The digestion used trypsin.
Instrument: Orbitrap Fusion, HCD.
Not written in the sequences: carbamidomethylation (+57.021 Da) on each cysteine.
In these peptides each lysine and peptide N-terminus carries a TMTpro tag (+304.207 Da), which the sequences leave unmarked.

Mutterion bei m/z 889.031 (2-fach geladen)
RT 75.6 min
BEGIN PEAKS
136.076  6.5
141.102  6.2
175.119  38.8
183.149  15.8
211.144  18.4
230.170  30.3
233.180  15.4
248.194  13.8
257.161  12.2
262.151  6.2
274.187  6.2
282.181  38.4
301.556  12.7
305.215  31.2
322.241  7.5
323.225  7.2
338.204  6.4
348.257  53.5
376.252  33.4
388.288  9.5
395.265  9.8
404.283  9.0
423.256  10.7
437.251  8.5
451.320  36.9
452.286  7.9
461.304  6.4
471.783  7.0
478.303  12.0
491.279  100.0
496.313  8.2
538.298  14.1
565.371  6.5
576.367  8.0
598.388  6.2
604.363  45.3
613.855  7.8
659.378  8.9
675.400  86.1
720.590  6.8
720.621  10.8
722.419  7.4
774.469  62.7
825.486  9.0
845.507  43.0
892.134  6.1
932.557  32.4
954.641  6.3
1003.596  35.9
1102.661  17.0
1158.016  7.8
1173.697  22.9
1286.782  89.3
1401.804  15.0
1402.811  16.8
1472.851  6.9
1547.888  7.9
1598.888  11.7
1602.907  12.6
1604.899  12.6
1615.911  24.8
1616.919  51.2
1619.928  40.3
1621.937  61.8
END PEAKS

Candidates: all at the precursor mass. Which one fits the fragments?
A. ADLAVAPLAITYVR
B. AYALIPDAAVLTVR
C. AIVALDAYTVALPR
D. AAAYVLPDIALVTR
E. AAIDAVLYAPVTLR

A; ADLAVAPLAITYVR. b and y ions matched: 17 for A, 5 for B, 3 for C, 4 for D and 7 for E.

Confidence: 0.99
Explained peaks:
136.076 → imm Y
175.119 → y1
183.149 → int. PL-CO
211.144 → int. PL
257.161 → y2-NH3
274.187 → y2
282.181 → int. APL
305.215 → whole tag
348.257 → a1
376.252 → b1
395.265 → int. PLAI
437.251 → y3
491.279 → b2
496.313 → int. PLAIT
538.298 → y4
576.367 → a3
604.363 → b3
659.378 → int. PLAITY
675.400 → b4
722.419 → y6
774.469 → b5
845.507 → b6
932.557 → y8
1003.596 → y9
1102.661 → y10
1173.697 → y11
1286.782 → y12
1401.804 → y13
1402.811 → y13 isotope